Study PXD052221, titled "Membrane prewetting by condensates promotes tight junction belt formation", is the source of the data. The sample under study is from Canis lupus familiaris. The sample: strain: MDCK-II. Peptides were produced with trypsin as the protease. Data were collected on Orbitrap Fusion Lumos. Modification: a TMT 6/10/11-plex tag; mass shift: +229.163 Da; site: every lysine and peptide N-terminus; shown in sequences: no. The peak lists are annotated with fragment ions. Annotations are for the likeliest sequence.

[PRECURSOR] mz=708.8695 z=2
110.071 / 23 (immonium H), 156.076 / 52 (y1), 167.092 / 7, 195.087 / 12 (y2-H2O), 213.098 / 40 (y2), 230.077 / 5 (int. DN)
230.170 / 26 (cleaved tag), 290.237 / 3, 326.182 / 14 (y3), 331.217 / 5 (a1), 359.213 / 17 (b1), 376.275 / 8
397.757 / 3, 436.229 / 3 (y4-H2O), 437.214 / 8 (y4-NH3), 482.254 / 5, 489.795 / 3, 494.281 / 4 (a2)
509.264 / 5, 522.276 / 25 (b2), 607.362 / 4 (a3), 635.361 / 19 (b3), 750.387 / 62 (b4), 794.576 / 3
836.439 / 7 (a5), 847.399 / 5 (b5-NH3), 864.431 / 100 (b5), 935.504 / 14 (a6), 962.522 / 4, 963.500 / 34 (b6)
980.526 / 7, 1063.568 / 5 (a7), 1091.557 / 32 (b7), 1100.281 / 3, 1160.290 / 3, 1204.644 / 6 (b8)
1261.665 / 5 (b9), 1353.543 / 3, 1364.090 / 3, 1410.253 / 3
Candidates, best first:
* EYLDNVQLGH, 0.99
PTMs: only the fixed ones
Error: -0.2 ppm
Explained intensity: 89%
Backbone bonds with an ion: 9 of 9
Measured neutral mass: 1415.724 Da
Termini: one end was not made by the enzyme